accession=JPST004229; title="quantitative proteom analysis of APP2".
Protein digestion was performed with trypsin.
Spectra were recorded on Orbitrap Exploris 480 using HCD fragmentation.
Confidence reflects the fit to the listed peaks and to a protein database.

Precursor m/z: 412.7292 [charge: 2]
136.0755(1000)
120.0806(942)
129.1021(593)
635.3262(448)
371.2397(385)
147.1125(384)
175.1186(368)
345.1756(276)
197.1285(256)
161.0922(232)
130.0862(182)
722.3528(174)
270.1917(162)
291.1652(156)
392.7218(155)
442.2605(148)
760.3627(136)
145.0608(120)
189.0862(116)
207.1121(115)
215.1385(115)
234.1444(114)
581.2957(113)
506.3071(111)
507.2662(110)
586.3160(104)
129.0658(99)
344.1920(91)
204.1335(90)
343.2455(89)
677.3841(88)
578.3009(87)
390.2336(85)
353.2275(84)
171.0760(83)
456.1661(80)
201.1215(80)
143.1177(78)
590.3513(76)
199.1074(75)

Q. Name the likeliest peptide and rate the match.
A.
1. FSSIVSGK | secure

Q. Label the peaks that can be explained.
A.
m/z 147.1125: y1
m/z 204.1335: y2
m/z 291.1652: y3
m/z 390.2336: y4
m/z 590.3513: y6
m/z 677.3841: y7
m/z 129.1021: y1-H2O
m/z 130.0862: y1-NH3
m/z 207.1121: a2
m/z 120.0806: imm F

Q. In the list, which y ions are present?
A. y1, y2, y3, y4, y6 and y7.

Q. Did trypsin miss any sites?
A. None.

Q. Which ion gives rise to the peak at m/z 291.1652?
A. m/z 291.1652 is assigned as y3, that is, the last 3 residues (SGK), charge 1+.

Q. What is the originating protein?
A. Peptidyl-prolyl cis-trans isomerase CYP26-2, chloroplastic (CYP26-2, F4HTT6), residues 124 to 131 (shared; other genes: 2).